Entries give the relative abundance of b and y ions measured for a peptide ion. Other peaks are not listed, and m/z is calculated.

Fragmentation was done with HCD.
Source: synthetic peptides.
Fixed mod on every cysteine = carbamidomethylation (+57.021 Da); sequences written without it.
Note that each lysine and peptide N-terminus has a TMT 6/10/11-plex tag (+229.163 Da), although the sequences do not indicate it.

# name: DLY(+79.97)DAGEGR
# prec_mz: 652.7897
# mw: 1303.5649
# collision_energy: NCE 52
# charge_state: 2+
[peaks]
mass=175.119;height=56 <y1>
mass=232.140;height=76 <y2>
mass=345.197;height=100 <b1>
mass=361.183;height=6 <y3>
mass=418.204;height=11 <y4>
mass=458.281;height=35 <b2>
mass=489.242;height=55 <y5>
mass=604.269;height=4 <y6>
mass=701.311;height=9 <b3>
mass=816.338;height=23 <b4>
mass=887.375;height=2 <b5>
mass=960.382;height=1 <y8>

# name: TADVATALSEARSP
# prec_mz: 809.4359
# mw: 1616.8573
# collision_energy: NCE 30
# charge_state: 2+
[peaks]
mass=116.071;height=6 <y1>
mass=203.103;height=8 <y2>
mass=331.218;height=22 <b1>
mass=359.204;height=3 <y3>
mass=402.255;height=15 <b2>
mass=430.241;height=66 <y4>
mass=517.282;height=100 <b3>
mass=559.283;height=4 <y5>
mass=616.350;height=24 <b4>
mass=646.315;height=11 <y6>
mass=687.387;height=21 <b5>
mass=708.388;height=75 <b12^2>
mass=751.904;height=55 <b13^2>
mass=759.400;height=8 <y7>
mass=788.435;height=15 <b6>
mass=830.437;height=9 <y8>
mass=859.472;height=21 <b7>
mass=931.484;height=15 <y9>
mass=972.556;height=18 <b8>
mass=1002.521;height=23 <y10>
mass=1059.588;height=6 <b9>
mass=1101.590;height=51 <y11>
mass=1188.631;height=18 <b10>
mass=1216.617;height=11 <y12>
mass=1259.668;height=4 <b11>
mass=1287.654;height=14 <y13>

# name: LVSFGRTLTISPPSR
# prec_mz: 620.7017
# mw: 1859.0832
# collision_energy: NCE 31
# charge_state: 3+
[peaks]
mass=175.119;height=55 <y1>
mass=228.632;height=7 <y4^2>
mass=343.254;height=22 <b1>
mass=359.204;height=7 <y3>
mass=442.323;height=15 <b2>
mass=445.276;height=59 <b6^2>
mass=456.257;height=35 <y4>
mass=486.280;height=68 <y9^2>
mass=495.800;height=7 <b7^2>
mass=529.355;height=9 <b3>
mass=543.289;height=42 <y5>
mass=552.342;height=12 <b8^2>
mass=602.866;height=22 <b9^2>
mass=656.373;height=30 <y6>
mass=659.408;height=28 <b10^2>
mass=666.375;height=8 <y12^2>
mass=676.423;height=9 <b4>
mass=702.924;height=100 <b11^2>
mass=709.891;height=22 <y13^2>
mass=733.445;height=8 <b5>
mass=751.451;height=8 <b12^2>
mass=757.420;height=32 <y7>
mass=759.425;height=64 <y14^2>
mass=799.977;height=8 <b13^2>
mass=843.493;height=59 <b14^2>
mass=870.504;height=16 <y8>
mass=971.552;height=39 <y9>
mass=1404.841;height=4 <b11>

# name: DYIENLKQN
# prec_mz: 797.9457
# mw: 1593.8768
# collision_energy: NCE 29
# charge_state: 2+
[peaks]
mass=133.061;height=1 <y1>
mass=261.119;height=3 <y2>
mass=345.197;height=100 <b1>
mass=508.260;height=57 <b2>
mass=618.377;height=31 <y3>
mass=621.345;height=40 <b3>
mass=667.890;height=86 <b7^2>
mass=731.461;height=16 <y4>
mass=731.919;height=97 <b8^2>
mass=750.387;height=41 <b4>
mass=845.504;height=24 <y5>
mass=864.430;height=31 <b5>
mass=974.547;height=23 <y6>
mass=977.514;height=20 <b6>
mass=1087.631;height=11 <y7>
mass=1250.694;height=15 <y8>

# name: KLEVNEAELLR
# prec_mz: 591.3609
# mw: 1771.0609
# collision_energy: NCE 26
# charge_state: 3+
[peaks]
mass=175.119;height=34 <y1>
mass=288.203;height=2 <y2>
mass=294.218;height=9 <b1^2>
mass=350.760;height=10 <b2^2>
mass=401.287;height=27 <y3>
mass=415.281;height=43 <b3^2>
mass=464.815;height=21 <b4^2>
mass=521.837;height=11 <b5^2>
mass=530.330;height=4 <y4>
mass=586.358;height=48 <b6^2>
mass=601.367;height=17 <y5>
mass=621.877;height=21 <b7^2>
mass=686.398;height=100 <b8^2>
mass=730.409;height=5 <y6>
mass=742.940;height=68 <b9^2>
mass=799.482;height=26 <b10^2>
mass=844.452;height=13 <y7>
mass=943.521;height=15 <y8>
mass=1072.563;height=8 <y9>
mass=1185.647;height=5 <y10>

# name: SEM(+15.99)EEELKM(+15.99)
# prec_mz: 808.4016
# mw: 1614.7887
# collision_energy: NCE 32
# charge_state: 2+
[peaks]
mass=166.053;height=3 <y1>
mass=317.202;height=27 <b1>
mass=446.245;height=51 <b2>
mass=523.311;height=15 <y2>
mass=593.280;height=9 <b3>
mass=636.395;height=20 <y3>
mass=725.879;height=100 <b8^2>
mass=765.438;height=14 <y4>
mass=851.365;height=16 <b5>
mass=894.480;height=11 <y5>
mass=980.408;height=23 <b6>
mass=1023.523;height=11 <y6>
mass=1093.492;height=23 <b7>
mass=1170.558;height=6 <y7>

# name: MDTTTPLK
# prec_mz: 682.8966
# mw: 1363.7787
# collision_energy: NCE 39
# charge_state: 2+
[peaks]
mass=361.211;height=38 <b1>
mass=376.276;height=100 <y1>
mass=476.238;height=96 <b2>
mass=489.360;height=8 <y2>
mass=577.285;height=20 <b3>
mass=586.413;height=98 <y3>
mass=678.333;height=27 <b4>
mass=687.460;height=17 <y4>
mass=779.381;height=29 <b5>
mass=788.508;height=8 <y5>
mass=876.433;height=1 <b6>
mass=889.556;height=16 <y6>
mass=989.518;height=5 <b7>
mass=1004.583;height=7 <y7>

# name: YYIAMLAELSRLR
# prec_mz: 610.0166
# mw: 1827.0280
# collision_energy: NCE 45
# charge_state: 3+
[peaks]
mass=175.119;height=45 <y1>
mass=266.172;height=3 <y4^2>
mass=288.203;height=15 <y2>
mass=322.714;height=17 <y5^2>
mass=387.235;height=2 <y6^2>
mass=393.234;height=60 <b1>
mass=422.754;height=5 <y7^2>
mass=444.304;height=3 <y3>
mass=479.296;height=6 <y8^2>
mass=531.336;height=6 <y4>
mass=544.816;height=3 <y9^2>
mass=556.297;height=100 <b2>
mass=580.334;height=4 <y10^2>
mass=636.876;height=2 <y11^2>
mass=644.420;height=8 <y5>
mass=669.381;height=76 <b3>
mass=718.408;height=4 <y12^2>
mass=740.418;height=97 <b4>
mass=773.463;height=5 <y6>
mass=827.465;height=21 <b12^2>
mass=844.500;height=9 <y7>
mass=871.459;height=23 <b5>
mass=957.584;height=5 <y8>
mass=984.543;height=3 <b6>
mass=1055.580;height=2 <b7>
mass=1088.625;height=3 <y9>
mass=1159.662;height=4 <y10>

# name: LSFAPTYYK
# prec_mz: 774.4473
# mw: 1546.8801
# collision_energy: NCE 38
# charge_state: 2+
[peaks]
mass=343.254;height=63 <b1>
mass=376.276;height=69 <y1>
mass=430.286;height=60 <b2>
mass=539.339;height=35 <y2>
mass=577.355;height=72 <b3>
mass=648.392;height=76 <b4>
mass=702.402;height=24 <y3>
mass=803.450;height=11 <y4>
mass=846.492;height=9 <b6>
mass=900.503;height=100 <y5>
mass=971.540;height=27 <y6>
mass=1009.556;height=10 <b7>
mass=1118.608;height=10 <y7>
mass=1172.619;height=4 <b8>
mass=1205.640;height=24 <y8>

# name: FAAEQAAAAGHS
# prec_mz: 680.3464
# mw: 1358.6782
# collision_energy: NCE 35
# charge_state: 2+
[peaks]
mass=243.109;height=100 <y2>
mass=300.130;height=55 <y3>
mass=371.167;height=31 <y4>
mass=377.239;height=30 <b1>
mass=442.204;height=19 <y5>
mass=448.276;height=28 <b2>
mass=513.242;height=9 <y6>
mass=519.313;height=38 <b3>
mass=584.279;height=5 <y7>
mass=648.355;height=47 <b4>
mass=776.414;height=45 <b5>
mass=847.451;height=42 <b6>
mass=918.488;height=37 <b7>
mass=989.525;height=25 <b8>
mass=1060.562;height=11 <b9>
mass=1117.584;height=12 <b10>

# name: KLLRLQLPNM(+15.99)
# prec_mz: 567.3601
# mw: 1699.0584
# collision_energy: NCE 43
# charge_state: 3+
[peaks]
mass=166.053;height=28 <y1>
mass=280.096;height=14 <y2>
mass=294.218;height=14 <b1^2>
mass=350.760;height=12 <b2^2>
mass=377.149;height=14 <y3>
mass=407.302;height=20 <b3^2>
mass=485.352;height=19 <b4^2>
mass=541.894;height=42 <b5^2>
mass=587.428;height=8 <b1>
mass=605.924;height=100 <b6^2>
mass=662.466;height=28 <b7^2>
mass=710.992;height=7 <b8^2>
mass=768.013;height=13 <b9^2>

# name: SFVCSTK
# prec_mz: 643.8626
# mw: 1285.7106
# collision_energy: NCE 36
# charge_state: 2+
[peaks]
mass=317.202;height=57 <b1>
mass=376.276;height=55 <y1>
mass=464.271;height=72 <b2>
mass=477.323;height=29 <y2>
mass=563.339;height=53 <b3>
mass=564.355;height=58 <y3>
mass=723.370;height=38 <b4>
mass=724.386;height=100 <y4>
mass=810.402;height=11 <b5>
mass=823.455;height=44 <y5>
mass=970.523;height=40 <y6>

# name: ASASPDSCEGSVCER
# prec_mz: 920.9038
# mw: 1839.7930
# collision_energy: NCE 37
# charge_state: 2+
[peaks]
mass=175.119;height=38 <y1>
mass=301.207;height=45 <b1>
mass=304.162;height=8 <y2>
mass=388.239;height=43 <b2>
mass=459.276;height=49 <b3>
mass=464.192;height=8 <y3>
mass=546.308;height=71 <b4>
mass=563.261;height=5 <y4>
mass=648.253;height=3 <y11^2>
mass=650.293;height=5 <y5>
mass=691.769;height=1 <y12^2>
mass=707.314;height=46 <y6>
mass=758.388;height=61 <b6>
mass=836.357;height=8 <y7>
mass=845.420;height=12 <b7>
mass=996.387;height=7 <y8>
mass=1005.451;height=9 <b8>
mass=1083.419;height=100 <y9>
mass=1134.494;height=13 <b9>
mass=1191.515;height=6 <b10>
mass=1198.446;height=8 <y10>
mass=1278.547;height=16 <b11>
mass=1295.499;height=45 <y11>
mass=1377.615;height=5 <b12>
mass=1382.531;height=22 <y12>
mass=1453.568;height=13 <y13>
mass=1537.646;height=2 <b13>
mass=1540.600;height=26 <y14>
mass=1666.689;height=9 <b14>

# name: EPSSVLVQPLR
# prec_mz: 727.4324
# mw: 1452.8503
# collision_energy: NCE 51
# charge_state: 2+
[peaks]
mass=175.119;height=88 <y1>
mass=288.203;height=4 <y2>
mass=359.213;height=100 <b1>
mass=385.256;height=25 <y3>
mass=456.287;height=34 <y8^2>
mass=513.314;height=5 <y4>
mass=543.298;height=18 <b3>
mass=630.330;height=87 <b4>
mass=725.467;height=5 <y6>
mass=729.398;height=48 <b5>
mass=824.535;height=2 <y7>
mass=842.482;height=16 <b6>
mass=911.567;height=2 <y8>
mass=941.551;height=1 <b7>
mass=998.599;height=3 <y9>
mass=1095.652;height=6 <y10>